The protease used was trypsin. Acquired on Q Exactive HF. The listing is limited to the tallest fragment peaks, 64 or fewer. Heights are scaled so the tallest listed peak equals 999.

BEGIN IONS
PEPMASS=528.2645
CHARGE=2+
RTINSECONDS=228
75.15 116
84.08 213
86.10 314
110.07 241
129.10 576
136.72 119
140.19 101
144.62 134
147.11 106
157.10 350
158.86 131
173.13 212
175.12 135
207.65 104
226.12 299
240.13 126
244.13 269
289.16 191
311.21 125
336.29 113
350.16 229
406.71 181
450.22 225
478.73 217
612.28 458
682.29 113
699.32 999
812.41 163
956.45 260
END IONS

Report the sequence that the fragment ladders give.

Precursor m/z = 528.2645, charge = 2+, neutral mass = 1054.514 Da.

y series read C-terminus first; origin at water plus a proton (19.018):
y1 175.12: +156.10 = R
y2 289.16: +114.04 = N
y 612.28: +323.12 = a gap that may be H + W (this step gives no order)
y 699.32: +87.04 = S
y 956.45: +257.13 = a gap that may be A + W, or E + K, or R + T (this step gives no order)
MH+ - last y ion: 99.07 = V

Starting from a proton (1.007), the b series reads from the N-terminus:
b 157.10: +156.09 = a gap that may be R, or G + V (this step gives no order)
b 244.13: +87.03 = S

b 157.10 plus y 956.45 differs from the neutral mass plus two protons by 57.02 = G
b 244.13 plus y 699.32 differs from the neutral mass plus two protons by 113.08 = L/I

These singly charged ions give only part of the sequence: VGSLS{323.12}NR. L = Leu or Ile.

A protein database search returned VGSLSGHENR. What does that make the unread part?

GHE weighs 323.123, for the gap of 323.12.
Total: 1054.516 Da calculated, 1054.514 Da from the precursor.

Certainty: 99%
Peak annotations:
m/z 175.12: y1
m/z 289.16: y2
m/z 612.28: y5
m/z 699.32: y6
m/z 350.16: y6++
m/z 406.71: y7++
m/z 450.22: y8++
m/z 956.45: y9
m/z 478.73: y9++
m/z 157.10: b2
m/z 244.13: b3
m/z 682.29: y6-NH3
m/z 226.12: b3-H2O
m/z 129.10: a2
m/z 86.10: immonium L/I
m/z 110.07: immonium H